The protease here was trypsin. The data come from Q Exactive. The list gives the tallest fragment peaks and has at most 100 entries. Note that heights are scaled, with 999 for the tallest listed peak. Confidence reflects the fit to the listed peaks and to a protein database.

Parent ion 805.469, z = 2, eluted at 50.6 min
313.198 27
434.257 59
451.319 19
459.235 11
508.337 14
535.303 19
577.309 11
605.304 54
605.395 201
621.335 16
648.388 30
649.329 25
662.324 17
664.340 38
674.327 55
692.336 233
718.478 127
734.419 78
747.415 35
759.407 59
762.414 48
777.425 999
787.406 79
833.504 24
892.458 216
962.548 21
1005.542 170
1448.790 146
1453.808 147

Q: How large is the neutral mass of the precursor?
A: Result 1608.923 Da; calc: (m/z − 1.00728) × 2.

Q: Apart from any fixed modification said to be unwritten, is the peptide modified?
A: Yes, it is modified: a TMTpro tag on the N-terminus and a TMTpro tag on K9.

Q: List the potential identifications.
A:
  (tmtpro)-ETIEDLPGK(tmtpro) (99%)

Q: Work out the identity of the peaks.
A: y1 at 451.319 | y2 at 508.337 | y3 at 605.395 | y4 at 718.478 | y5 at 833.504 | y6 at 962.548 | b1 at 434.257 | b2 at 535.303 | b3 at 648.388 | b4 at 777.425 | b5 at 892.458 | b6 at 1005.542

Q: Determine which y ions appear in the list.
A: y1, y2, y3, y4, y5 and y6.

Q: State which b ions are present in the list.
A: b1, b2, b3, b4, b5 and b6.